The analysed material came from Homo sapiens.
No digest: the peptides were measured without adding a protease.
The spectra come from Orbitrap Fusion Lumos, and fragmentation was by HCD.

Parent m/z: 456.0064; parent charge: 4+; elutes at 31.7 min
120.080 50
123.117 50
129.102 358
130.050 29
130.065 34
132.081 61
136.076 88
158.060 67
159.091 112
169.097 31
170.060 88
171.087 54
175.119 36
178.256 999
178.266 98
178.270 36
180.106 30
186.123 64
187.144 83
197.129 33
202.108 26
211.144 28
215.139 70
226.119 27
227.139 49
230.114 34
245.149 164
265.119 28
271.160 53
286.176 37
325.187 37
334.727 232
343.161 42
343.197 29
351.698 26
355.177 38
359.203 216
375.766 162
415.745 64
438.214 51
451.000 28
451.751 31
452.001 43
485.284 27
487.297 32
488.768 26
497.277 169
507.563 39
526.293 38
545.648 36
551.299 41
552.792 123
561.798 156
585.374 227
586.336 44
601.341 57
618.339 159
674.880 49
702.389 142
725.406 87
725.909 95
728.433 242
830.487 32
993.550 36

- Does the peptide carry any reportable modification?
  No, none to report.

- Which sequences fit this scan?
  WGKTIIEYKTNKPSR, probability 99%

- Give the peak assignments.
  immonium Y: 136.076
immonium W: 159.091
y1: 175.119
y3^2: 180.106
y6^2: 351.698
b3-17: 355.177
y3: 359.203
y7^2: 415.745
prec-17^4: 451.751
prec-17^4+i: 452.001
y4: 487.297
y8-17^2: 488.768
y8^2: 497.277
y14^3: 545.648
y9-18^2: 552.792
y9^2: 561.798
b5: 586.336
y5: 601.341
y10^2: 618.339
y11^2: 674.880
y6: 702.389
y12^2: 725.406
y12^2+i: 725.909
y7: 830.487
y8: 993.550